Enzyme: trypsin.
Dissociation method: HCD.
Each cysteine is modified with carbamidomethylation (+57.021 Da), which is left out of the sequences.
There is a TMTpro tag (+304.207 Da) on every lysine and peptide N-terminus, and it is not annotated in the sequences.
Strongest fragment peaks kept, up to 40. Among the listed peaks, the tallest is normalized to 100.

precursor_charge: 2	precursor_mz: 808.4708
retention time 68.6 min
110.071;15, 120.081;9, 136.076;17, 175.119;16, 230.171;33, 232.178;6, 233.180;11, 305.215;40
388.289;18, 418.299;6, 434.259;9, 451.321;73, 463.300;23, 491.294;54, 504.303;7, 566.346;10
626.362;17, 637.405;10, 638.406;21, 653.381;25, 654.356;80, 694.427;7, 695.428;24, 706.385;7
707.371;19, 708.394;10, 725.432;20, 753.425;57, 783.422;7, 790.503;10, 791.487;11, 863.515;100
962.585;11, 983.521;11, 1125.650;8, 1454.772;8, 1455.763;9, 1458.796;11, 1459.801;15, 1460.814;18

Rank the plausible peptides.
WYVPLSDK - 99%

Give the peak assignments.
136.076 is Imm-Y, 305.215 is tag ion, 451.321 is y1, 463.300 is a1, 491.294 is b1, 566.346 is y2, 626.362 is a2, 653.381 is y3, 654.356 is b2, 725.432 is a3, 753.425 is b3, 863.515 is y5, 962.585 is y6, 1125.650 is y7

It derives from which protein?
AP-1 complex subunit sigma-2 (AP1S2, P56377), residues 18 to 25.

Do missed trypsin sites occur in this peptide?
No, none.

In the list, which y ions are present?
y1, y2, y3, y5, y6 and y7.